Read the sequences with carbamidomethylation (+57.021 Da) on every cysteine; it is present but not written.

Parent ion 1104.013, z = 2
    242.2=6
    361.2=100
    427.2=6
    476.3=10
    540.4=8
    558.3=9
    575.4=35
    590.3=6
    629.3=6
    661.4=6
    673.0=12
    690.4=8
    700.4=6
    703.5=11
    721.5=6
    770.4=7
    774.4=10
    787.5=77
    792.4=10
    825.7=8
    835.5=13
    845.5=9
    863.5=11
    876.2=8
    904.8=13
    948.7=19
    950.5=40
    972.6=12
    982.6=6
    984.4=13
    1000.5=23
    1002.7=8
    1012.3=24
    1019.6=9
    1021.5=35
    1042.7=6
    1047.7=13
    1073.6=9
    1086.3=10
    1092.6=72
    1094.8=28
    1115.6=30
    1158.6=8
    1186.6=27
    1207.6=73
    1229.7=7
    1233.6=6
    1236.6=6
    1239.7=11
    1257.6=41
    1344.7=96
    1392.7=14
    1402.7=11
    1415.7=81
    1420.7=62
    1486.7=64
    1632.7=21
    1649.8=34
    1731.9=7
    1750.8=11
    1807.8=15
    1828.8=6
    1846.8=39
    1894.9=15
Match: LAGASGTYAAHDAAYPDVDWR
Estimated confidence: 0.99
Mods: none
Chemical formula: C98H139N27O32
Matched intensity: 92%
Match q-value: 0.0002
Measured neutral mass: 2206.011 Da
Interpreted peaks: 361.2 = y2; 476.3 = y3; 575.4 = y4; 690.4 = y5; 787.5 = y6; 950.5 = y7; 1021.5 = y8; 1092.6 = y9; 1207.6 = y10; 1344.7 = y11; 673.0 = y11++; 1415.7 = y12; 1486.7 = y13; 1649.8 = y14; 825.7 = y14++; 1750.8 = y15; 876.2 = y15++; 1807.8 = y16; 904.8 = y16++; 1894.9 = y17; 1012.3 = y19++; 1047.7 = y20++; 242.2 = b3; 558.3 = b7; 721.5 = b8; 792.4 = b9; 863.5 = b10; 1000.5 = b11; 1115.6 = b12; 1186.6 = b13; 1257.6 = b14; 629.3 = b14++; 1420.7 = b15; 1632.7 = b17; 1731.9 = b18; 1846.8 = b19; 770.4 = y6-NH3; 540.4 = b7-H2O; 703.5 = b8-H2O; 774.4 = b9-H2O; 845.5 = b10-H2O; 982.6 = b11-H2O; 1239.7 = b14-H2O; 1402.7 = b15-H2O; 1828.8 = b19-H2O; 835.5 = a10; 972.6 = a11; 1158.6 = a13; 1229.7 = a14; 1392.7 = a15; 1094.8 = precursor-H2O++

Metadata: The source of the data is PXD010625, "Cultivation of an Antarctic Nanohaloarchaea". Experimental condition: run type: fraction series; organism: Candidatus Nanohaloarchaeum antarcticus with Halorubrum lacusprofundi (enrichment co-culture); material: cells (whole cell protein extract); extract: SDS-PAGE gel slice, in-gel trypsin digest; fraction: gel slice 52-95 kDa. The peptides result from digestion with trypsin. Instrument: Orbitrap Fusion Lumos. Fragment m/z values are accurate only to about 0.5.